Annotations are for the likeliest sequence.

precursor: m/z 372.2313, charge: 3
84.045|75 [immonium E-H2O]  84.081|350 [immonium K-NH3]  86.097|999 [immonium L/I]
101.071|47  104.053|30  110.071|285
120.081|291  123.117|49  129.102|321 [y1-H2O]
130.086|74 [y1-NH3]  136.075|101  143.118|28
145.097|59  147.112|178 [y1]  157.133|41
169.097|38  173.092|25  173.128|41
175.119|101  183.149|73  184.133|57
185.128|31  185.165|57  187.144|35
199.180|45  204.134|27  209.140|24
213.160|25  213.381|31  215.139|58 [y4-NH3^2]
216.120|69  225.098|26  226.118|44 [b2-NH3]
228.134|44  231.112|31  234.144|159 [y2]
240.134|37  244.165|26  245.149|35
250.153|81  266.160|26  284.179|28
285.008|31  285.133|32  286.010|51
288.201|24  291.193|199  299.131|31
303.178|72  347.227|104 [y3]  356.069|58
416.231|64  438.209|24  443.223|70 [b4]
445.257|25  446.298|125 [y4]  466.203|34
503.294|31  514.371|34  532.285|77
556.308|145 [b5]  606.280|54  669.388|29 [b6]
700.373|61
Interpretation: NKAELIVLSK 0.99
PTMs: none; Chemical formula: C50H91N13O15; Theoretical neutral mass: 1113.6758 Da; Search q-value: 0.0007; Neutral mass: 1113.672 Da

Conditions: The analysed material came from Maribacter sp. MAR_2009_72. Experimental condition: strain: MAR_2009_72 (DSM 29384); material: cells; medium: HaHa_100V with 0.3 g/L casamino acids; treatment: galactose; dose: 2 g/L; time: harvest at OD600 0.25. Proteolysis was carried out with trypsin. Recorded with HCD fragmentation (instrument: Q Exactive HF).